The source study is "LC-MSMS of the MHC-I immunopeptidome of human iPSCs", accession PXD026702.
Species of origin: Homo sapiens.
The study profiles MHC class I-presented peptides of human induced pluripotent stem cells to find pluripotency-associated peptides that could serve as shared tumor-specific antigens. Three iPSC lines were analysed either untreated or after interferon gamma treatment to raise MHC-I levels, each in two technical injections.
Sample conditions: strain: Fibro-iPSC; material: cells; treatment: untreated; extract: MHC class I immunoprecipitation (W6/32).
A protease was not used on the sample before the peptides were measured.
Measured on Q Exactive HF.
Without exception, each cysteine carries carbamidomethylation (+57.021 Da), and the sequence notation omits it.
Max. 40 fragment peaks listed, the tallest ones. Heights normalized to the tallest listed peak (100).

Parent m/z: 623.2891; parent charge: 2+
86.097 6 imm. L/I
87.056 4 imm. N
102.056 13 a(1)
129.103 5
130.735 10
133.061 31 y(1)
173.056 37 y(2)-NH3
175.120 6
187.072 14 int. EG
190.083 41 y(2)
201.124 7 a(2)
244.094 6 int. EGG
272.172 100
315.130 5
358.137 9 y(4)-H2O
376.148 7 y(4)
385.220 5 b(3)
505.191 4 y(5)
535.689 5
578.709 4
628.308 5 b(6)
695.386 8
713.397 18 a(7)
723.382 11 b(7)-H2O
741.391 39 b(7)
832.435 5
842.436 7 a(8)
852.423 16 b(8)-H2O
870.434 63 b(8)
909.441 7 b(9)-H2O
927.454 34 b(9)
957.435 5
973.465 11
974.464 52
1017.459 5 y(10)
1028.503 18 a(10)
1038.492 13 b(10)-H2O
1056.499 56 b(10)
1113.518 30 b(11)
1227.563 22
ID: EVREGGIEGEGN [high, 99%]
PTMs: none
Elemental formula: C49H80N16O22
Calculated monoisotopic mass: 1244.5633 Da
Error: +0.3 ppm
Bond coverage: 8 of 11
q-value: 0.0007